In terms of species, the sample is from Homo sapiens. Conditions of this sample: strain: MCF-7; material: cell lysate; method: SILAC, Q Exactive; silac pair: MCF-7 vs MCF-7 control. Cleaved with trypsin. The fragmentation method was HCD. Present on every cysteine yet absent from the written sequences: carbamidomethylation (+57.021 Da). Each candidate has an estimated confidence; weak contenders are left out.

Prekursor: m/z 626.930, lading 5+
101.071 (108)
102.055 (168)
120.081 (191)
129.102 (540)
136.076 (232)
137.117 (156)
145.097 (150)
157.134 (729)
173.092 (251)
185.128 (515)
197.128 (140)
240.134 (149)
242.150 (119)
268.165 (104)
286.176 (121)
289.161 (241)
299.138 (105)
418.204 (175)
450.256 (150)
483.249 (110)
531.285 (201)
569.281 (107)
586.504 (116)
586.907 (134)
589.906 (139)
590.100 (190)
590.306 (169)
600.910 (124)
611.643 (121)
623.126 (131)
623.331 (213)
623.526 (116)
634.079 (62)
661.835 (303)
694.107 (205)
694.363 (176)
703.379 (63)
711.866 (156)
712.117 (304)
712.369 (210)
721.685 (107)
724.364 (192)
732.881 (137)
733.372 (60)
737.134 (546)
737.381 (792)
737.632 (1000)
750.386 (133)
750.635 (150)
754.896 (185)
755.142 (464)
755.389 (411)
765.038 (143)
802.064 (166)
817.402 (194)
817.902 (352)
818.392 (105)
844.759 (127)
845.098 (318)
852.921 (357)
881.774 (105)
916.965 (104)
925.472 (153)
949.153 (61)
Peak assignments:
ion	m/z
y2 +NR	289.161
y3 +E	418.204
y4 +I	531.285
y12^2	724.364
y12^3	483.249
y14^2 +AD	817.402
y15^2 +A	852.921
y16^2 +K	916.965
y16^3	611.643
y21^3	802.064
y22^3 +K	844.759
y26^5	589.906
b2 +LA	185.128
b3 +T	286.176
b3-H2O	268.165
a2	157.134
precursor-H2O^5	623.126
precursor-NH3^5	623.331
imm Q	101.071
imm E	102.055
precursor-NH3^5 M+1	623.526
y14^2 M+1	817.902
y22^3 M+1	845.098
Putative IDs:
* LATALQKLEEAEKAADESERGMKVIENR at M+1 [85%]
Chemical formula: C131H225N39O47S | Calculated monoisotopic mass: 3128.6136 Da | Intensity explained: 36% | Bond coverage: 11 of 27 | Precursor neutral mass: 3129.614 Da (M+1 peak) | Order not shown by the fragments: L1-A2, A4-Q6, L8-E12, A15-D16, E17-V24, N27-R28